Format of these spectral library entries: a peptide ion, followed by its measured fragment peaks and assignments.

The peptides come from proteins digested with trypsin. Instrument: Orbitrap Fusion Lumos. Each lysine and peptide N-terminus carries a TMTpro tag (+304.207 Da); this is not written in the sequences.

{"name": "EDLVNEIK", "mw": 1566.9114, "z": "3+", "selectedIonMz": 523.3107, "msms": {"216.098": [43, "internal NE-CO"], "216.745": 26, "226.082": [54, "internal NE-H2O"], "226.810": 63, "226.826": 338, "230.170": 26, "232.177": 58, "233.180": 164, "244.093": [91, "internal NE"], "294.145": 26, "305.214": [170, "whole tag"], "323.224": 38, "361.231": 28, "388.288": 109, "392.247": 115, "418.299": 33, "419.257": 47, "424.288": 189, "434.257": [80, "b1"], "451.319": [999, "y1"], "452.283": 586, "461.303": 36, "495.287": 33, "495.326": 101, "508.342": 46, "549.283": [624, "b2"], "549.333": 46, "564.404": [276, "y2"], "566.323": 36, "614.670": 38, "634.373": [66, "a3"], "644.398": 73, "662.367": [742, "b3"], "693.445": [94, "y3"], "718.440": 40, "732.454": 34, "733.440": [33, "a4"], "761.434": [205, "b4"], "790.466": [37, "y4-NH3"], "807.490": [63, "y4"], "875.481": [97, "b5"], "886.025": 47, "1004.522": [54, "b6"], "1156.077": 32, "1280.200": 28}}
Estimated confidence: 0.99

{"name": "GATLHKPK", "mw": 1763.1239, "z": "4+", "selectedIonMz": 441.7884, "msms": {"110.071": [668, "immonium H"], "183.149": 438, "207.643": 144, "211.144": 116, "221.640": 114, "226.812": 170, "226.827": 858, "233.180": 179, "243.359": 102, "251.149": 97, "270.167": 88, "274.688": [107, "y2++"], "302.000": 82, "305.214": [685, "whole tag"], "312.711": 941, "323.226": 167, "344.659": 71, "388.287": 707, "392.737": [90, "b5++"], "406.259": [106, "b6+++"], "414.277": 582, "433.271": [122, "b2"], "451.319": [480, "y1"], "490.843": [179, "y3++"], "506.325": [81, "a3"], "508.340": 453, "516.313": [111, "b3-H2O"], "534.321": [435, "b3"], "535.006": 155, "548.373": [999, "y2"], "559.317": 108, "559.369": [115, "y4++"], "584.390": 90, "629.396": [93, "b4-H2O"], "647.404": [622, "b4"], "671.404": 589, "692.504": 73, "707.808": 81, "745.221": 98, "750.039": 85, "882.558": 89, "996.019": 89, "1415.041": 122, "1498.015": 83}}
Estimated confidence: 0.99

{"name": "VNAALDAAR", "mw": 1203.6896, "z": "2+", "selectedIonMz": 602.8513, "msms": {"175.118": [154, "y1"], "226.812": 131, "226.828": 266, "229.129": [35, "y2-NH3"], "232.176": 40, "246.155": [48, "y2"], "305.214": [49, "whole tag"], "317.192": [494, "y3"], "341.560": 24, "388.287": 31, "404.281": [121, "b1"], "414.890": 27, "442.884": 27, "451.318": 86, "468.277": 30, "477.057": 28, "490.293": 29, "494.761": 28, "518.324": [61, "b2"], "522.356": 27, "579.323": 32, "587.285": 25, "589.360": [122, "b3"], "616.339": [32, "y6"], "660.397": [175, "b4"], "687.380": [40, "y7"], "745.410": 29, "751.379": 36, "756.615": 28, "773.479": [45, "b5"], "784.394": [35, "y8-NH3"], "801.419": [95, "y8"], "849.664": 27, "888.508": [195, "b6"], "900.487": 36, "959.545": [33, "b7"], "973.528": 83, "988.256": 26, "1026.535": 54, "1027.537": 138, "1043.554": 185, "1044.560": 897, "1045.559": 999, "1048.568": 386, "1073.562": 67}}
Estimated confidence: 0.99

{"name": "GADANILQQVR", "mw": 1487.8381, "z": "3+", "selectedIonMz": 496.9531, "msms": {"175.119": [177, "y1"], "200.139": 47, "226.813": 230, "226.829": 408, "242.150": [95, "internal LQ"], "256.651": 34, "257.161": [52, "y2-NH3"], "274.187": [76, "y2"], "274.654": 34, "287.169": 55, "305.216": [56, "whole tag"], "335.172": 38, "362.234": [76, "b1"], "367.210": 41, "370.210": [35, "internal LQQ"], "385.219": [55, "y3-NH3"], "402.245": [186, "y3"], "405.278": [50, "a2"], "418.298": 54, "433.273": [187, "b2"], "451.318": 175, "469.279": [39, "internal NILQ"], "477.000": 42, "495.266": 40, "512.296": [64, "y4-H2O"], "513.278": [146, "y4-NH3"], "530.304": [909, "y4"], "548.299": [950, "b3"], "552.368": 117, "587.290": 36, "595.302": 135, "619.335": [418, "b4"], "626.365": [59, "y5-NH3"], "643.387": [999, "y5"], "645.826": 52, "659.824": 48, "661.382": 40, "699.784": 38, "705.383": [157, "a5"], "732.376": 51, "733.378": [993, "b5"], "745.299": 55, "756.473": [106, "y6"], "766.462": 39, "789.439": 39, "790.446": 106, "846.464": [82, "b6"], "870.516": [75, "y7"], "988.906": 37, "1400.784": 41, "1406.744": 37}}
Estimated confidence: 0.99

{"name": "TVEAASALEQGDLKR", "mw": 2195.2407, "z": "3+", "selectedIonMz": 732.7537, "msms": {"175.119": [92, "y1"], "226.822": 208, "232.177": 86, "305.214": [61, "whole tag"], "353.210": 36, "360.756": [209, "y3++"], "388.288": 31, "388.725": 44, "406.261": [147, "b1"], "423.237": 82, "432.242": 32, "458.756": 38, "505.330": [93, "b2"], "510.808": [144, "y6++"], "560.370": 40, "561.370": 59, "607.419": [28, "y2"], "634.372": [160, "b3"], "705.411": [138, "b4"], "720.504": [95, "y3"], "726.751": [89, "p-H2O+++"], "746.423": [46, "y11++"], "776.446": [93, "b5"], "781.944": [99, "y12++"], "845.469": [40, "b6-H2O"], "846.463": [84, "y13++"], "861.474": 29, "863.477": [67, "b6"], "875.526": [34, "y5-NH3"], "892.552": [65, "y5"], "895.999": [126, "y14++"], "916.503": [49, "b7-H2O"], "934.515": [90, "b7"], "946.521": 62, "982.541": 41, "983.041": 105, "1009.554": 117, "1010.049": 213, "1018.058": 322, "1018.559": 999, "1020.563": 554, "1033.558": 88, "1132.628": [31, "y7-NH3"], "1149.649": [113, "y7"], "1176.645": [72, "b9"], "1262.741": [89, "y8"], "1333.769": [72, "y9"], "1402.755": 37, "1403.757": 42, "1420.801": [134, "y10"], "1476.750": [57, "b12"], "1491.847": [104, "y11"], "1532.792": 28, "1562.883": [101, "y12"], "1631.859": 35, "1691.927": [83, "y13"], "1790.993": [39, "y14"], "1859.965": 45, "1873.980": 68, "1875.973": 173, "1877.976": 227, "1883.995": 130, "1904.973": 44, "1906.965": 46}}
Estimated confidence: 0.99